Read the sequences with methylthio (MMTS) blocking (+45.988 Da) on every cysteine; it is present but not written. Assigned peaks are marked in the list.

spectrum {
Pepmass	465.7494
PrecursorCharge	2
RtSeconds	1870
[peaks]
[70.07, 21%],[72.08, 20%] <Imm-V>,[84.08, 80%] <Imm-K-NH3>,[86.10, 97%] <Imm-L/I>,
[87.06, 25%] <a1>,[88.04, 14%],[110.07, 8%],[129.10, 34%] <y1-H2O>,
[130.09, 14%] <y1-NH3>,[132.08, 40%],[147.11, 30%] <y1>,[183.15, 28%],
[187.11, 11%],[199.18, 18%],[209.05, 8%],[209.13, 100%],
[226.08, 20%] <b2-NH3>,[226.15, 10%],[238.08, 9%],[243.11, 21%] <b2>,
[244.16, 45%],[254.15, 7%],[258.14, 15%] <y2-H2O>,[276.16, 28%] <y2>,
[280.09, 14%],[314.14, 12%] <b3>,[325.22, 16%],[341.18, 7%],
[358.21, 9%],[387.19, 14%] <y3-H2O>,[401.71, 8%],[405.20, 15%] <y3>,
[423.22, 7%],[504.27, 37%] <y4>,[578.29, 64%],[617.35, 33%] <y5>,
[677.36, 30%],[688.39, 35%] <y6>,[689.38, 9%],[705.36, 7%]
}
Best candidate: NQAIVEEK (prob. 99%)
PTMs: none; Chemical formula: C39H67N11O15; Explained intensity: 52%; Bond coverage: 6 of 7; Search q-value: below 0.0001; Protein match: Mitochondrial import receptor subunit TOM22 (TOM22, P49334); Taxon: Saccharomyces cerevisiae; Observed mass: 929.484 Da; Order not shown by the fragments: N1-Q2

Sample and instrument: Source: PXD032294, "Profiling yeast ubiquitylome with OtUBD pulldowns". organism=Saccharomyces cerevisiae. The sample: material: whole cell lysate, affinity pulldown eluate; medium: YPD; time: mid-exponential phase. Enzyme: trypsin. Instrument = Q Exactive.